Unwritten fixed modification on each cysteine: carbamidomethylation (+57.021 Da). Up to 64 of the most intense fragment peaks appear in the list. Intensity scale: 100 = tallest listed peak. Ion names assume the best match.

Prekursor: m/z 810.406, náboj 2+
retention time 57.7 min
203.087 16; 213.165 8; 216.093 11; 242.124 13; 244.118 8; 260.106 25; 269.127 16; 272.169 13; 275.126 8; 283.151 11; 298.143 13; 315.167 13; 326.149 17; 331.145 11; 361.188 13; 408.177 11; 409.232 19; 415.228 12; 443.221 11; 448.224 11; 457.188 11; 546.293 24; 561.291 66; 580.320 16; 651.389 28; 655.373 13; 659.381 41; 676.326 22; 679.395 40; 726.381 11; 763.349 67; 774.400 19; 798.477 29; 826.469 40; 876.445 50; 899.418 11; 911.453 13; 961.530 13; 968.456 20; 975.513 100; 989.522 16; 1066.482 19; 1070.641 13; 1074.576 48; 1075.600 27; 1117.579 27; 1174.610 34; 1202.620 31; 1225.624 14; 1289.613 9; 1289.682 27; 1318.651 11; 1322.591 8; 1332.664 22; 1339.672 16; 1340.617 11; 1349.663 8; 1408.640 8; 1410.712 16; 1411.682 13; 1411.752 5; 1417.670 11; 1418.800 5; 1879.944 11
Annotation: 203.087 [b2], 260.106 [b3], 315.167 [int(SQV)], 331.145 [b4], 361.188 [y3], 561.291 [y5], 676.326 [y6], 763.349 [y7], 876.445 [y8], 975.513 [y9], 1074.576 [y10], 1202.620 [y11], 1289.682 [y12]
Putative IDs:
1. AMGASQVVISDLSADR, 99%
Explained intensity: 38%; Backbone bonds with an ion: 11 of 15; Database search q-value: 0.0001; Neutral mass: 1618.797 Da; Order taken from the database: A1-M2, L12-S13, A14-R16

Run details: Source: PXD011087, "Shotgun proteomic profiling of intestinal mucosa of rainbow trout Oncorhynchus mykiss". Sample species: Oncorhynchus mykiss. Conditions of this sample: material: posterior intestinal mucosa; treatment: Yersinia ruckeri biotype 1 (CSF007-82) bath exposure; time: 3 days post exposure; extract: FASP tryptic digest. Proteins were cut into peptides with trypsin. Data acquired on TripleTOF 5600.